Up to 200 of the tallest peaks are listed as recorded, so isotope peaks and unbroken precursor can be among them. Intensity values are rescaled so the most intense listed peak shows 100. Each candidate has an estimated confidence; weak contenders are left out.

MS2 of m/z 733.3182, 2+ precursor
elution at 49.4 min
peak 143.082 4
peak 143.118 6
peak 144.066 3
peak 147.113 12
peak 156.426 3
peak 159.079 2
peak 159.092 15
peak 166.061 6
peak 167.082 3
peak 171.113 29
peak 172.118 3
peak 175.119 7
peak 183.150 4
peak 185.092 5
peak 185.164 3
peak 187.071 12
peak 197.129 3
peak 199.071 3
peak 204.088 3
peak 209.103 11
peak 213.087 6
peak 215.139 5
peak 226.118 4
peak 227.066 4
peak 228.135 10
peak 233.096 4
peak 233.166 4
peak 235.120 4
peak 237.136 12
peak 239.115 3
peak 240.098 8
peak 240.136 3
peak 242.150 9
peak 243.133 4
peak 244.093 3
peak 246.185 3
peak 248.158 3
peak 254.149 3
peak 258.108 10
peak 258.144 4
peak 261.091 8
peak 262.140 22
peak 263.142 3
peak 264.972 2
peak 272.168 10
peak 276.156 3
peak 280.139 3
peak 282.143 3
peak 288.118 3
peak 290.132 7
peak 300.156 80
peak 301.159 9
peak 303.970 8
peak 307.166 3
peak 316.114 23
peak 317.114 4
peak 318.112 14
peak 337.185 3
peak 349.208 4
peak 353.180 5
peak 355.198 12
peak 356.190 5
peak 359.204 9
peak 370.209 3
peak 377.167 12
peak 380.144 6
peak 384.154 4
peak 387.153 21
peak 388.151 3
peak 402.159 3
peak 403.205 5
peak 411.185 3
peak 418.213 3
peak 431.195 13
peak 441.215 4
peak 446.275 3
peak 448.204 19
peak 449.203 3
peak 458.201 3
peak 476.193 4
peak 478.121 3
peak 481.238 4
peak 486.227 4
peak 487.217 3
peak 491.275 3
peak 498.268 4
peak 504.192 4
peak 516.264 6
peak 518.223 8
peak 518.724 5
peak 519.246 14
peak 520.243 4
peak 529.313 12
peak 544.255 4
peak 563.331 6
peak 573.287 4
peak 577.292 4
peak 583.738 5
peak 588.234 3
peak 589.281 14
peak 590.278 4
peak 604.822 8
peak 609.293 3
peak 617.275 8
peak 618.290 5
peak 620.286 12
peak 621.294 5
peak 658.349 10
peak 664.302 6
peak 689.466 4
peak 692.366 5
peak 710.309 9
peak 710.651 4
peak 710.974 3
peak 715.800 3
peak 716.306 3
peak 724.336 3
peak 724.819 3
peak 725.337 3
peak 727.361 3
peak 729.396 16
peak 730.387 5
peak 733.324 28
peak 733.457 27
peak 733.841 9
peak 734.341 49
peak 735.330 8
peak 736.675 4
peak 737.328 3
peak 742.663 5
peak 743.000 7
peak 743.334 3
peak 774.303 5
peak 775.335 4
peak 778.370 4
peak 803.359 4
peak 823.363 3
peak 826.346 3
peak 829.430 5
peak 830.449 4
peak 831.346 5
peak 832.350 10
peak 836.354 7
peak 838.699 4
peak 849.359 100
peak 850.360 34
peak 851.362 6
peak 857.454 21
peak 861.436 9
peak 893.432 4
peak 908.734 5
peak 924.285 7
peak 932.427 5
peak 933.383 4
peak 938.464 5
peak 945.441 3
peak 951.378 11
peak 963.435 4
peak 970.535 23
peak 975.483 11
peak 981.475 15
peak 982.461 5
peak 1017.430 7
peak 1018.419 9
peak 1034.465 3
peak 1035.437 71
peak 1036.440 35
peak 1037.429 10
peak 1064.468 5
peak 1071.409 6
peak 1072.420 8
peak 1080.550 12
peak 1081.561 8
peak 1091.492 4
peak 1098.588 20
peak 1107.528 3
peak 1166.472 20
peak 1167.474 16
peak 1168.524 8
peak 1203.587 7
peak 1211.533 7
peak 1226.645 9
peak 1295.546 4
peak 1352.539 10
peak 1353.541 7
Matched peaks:
mz,ion
147.113,y1
262.140,y2
377.167,y3
448.204,y4
519.246,y5
620.286,y6
849.359,y8
1035.437,y9
518.223,y9++
1166.472,y10
583.738,y10++
1352.539,y12
171.113,b2
300.156,b3
431.195,b4
617.275,b5
1018.419,b9
831.346,y8-H2O
1017.430,y9-H2O
282.143,b3-H2O
143.118,a2
589.281,a5
143.082,AA internal
187.071,GE internal
233.096,EM-CO internal
258.108,AAD internal
261.091,EM internal
318.112,GEM internal
402.159,N[Deamidated]NTA internal
504.192,GEMW internal
159.092,immonium W
172.118,b2 13C
263.142,y2 13C
301.159,b3 13C
449.203,y4 13C
518.724,y9++ 13C
621.294,y6 13C
850.360,y8 13C
851.362,y8 13C2
1036.440,y9 13C
1167.474,y10 13C
1353.541,y12 13C
Sequence: LGEMWN[Deamidated]NTAADDK (low) / LGEMWNN[Deamidated]TAADDK (low)
Protein: High mobility group protein B1 (HMGB1, P10103); Protein positions: 129-141

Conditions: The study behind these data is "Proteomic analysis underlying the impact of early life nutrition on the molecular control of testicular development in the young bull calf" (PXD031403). The sample originates from Bos taurus. Proteins were cut into peptides with trypsin. Spectra were acquired by HCD fragmentation; the instrument was Q Exactive.